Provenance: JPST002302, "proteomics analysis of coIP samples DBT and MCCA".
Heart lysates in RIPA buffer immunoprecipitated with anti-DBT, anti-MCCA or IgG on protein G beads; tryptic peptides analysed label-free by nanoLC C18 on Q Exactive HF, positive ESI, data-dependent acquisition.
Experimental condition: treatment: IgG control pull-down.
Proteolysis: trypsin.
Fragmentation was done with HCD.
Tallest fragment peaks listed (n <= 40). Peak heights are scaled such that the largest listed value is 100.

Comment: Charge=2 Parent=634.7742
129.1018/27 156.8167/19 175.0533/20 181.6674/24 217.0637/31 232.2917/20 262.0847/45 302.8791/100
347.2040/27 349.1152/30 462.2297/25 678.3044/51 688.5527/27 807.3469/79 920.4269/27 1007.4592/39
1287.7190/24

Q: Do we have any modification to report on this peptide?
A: Yes, the following: oxidation on M1 and deamidation on Q5.

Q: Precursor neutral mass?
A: 1267.534 Da, found by subtracting 1.00728 from the m/z and multiplying the difference by 2.

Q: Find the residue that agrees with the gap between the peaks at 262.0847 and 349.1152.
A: The two peaks differ by 87.0305; this matches serine (S), residue mass 87.0320.

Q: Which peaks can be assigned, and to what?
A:
mz,ion
347.20,y3 +TAR
462.23,y4 +D
678.30,y6 +TD
807.35,y7 +Q[Deamidated]
920.43,y8 +L
1007.46,y9 +S
262.08,b2 +M[Oxidation]N
349.12,b3 +S

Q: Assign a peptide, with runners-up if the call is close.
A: M[Oxidation]NSLQ[Deamidated]TDDTAR 99%

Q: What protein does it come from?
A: Ig heavy chain V region MOPC 141 (P01819), residues 101 to 111; the same sequence is also encoded elsewhere (other genes: 7).

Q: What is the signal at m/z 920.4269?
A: You are looking at y8 at m/z 920.4269, which corresponds to the last 8 residues (LQTDDTAR), charge 1+.

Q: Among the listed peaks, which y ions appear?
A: y3, y4, y6, y7, y8 and y9.